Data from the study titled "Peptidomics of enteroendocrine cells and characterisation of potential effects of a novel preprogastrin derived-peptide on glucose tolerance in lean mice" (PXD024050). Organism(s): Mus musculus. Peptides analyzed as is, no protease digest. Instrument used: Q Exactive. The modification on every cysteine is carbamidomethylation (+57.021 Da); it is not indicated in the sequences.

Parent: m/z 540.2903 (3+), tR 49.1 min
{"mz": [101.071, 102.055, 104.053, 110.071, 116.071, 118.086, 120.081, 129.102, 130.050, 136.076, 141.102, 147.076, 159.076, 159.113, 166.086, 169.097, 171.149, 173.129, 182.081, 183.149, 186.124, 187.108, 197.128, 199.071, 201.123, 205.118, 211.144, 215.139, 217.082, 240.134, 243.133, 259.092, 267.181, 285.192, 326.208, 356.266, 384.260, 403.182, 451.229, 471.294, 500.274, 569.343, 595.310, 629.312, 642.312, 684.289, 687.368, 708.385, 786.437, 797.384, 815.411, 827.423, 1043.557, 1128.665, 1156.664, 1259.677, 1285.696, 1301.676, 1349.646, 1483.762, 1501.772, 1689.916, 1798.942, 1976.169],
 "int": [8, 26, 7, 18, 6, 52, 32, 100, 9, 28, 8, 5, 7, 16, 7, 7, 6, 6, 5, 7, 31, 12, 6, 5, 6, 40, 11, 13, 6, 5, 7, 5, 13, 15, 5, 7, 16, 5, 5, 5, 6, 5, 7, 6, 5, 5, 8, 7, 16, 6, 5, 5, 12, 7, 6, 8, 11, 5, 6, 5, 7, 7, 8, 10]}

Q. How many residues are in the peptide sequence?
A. Its length is 15 residues.

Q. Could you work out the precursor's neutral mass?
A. Taking the proton mass 1.00728 off the m/z and then multiplying by 3 gives 1617.849 Da.

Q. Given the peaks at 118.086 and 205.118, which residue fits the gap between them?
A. The difference is 87.032, which corresponds to serine (S), residue mass 87.032.

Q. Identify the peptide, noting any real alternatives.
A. GKVVSSEVKEIEESV
Conf.: 99%

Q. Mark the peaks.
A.
ion	m/z
y1	118.086
y2	205.118
b2	186.124
imm E	102.055
b8	786.437
b4	384.260
b3	285.192
b3-H2O	267.181
y2-H2O	187.108
b12	1285.696
b7	687.368
b2-NH3	169.097
a4	356.266
b14	1501.772
a11	1128.665
internal KEIE	500.274
b11	1156.664
b5	471.294
internal VSSE	403.182
y7-H2O	815.411
b14-H2O	1483.762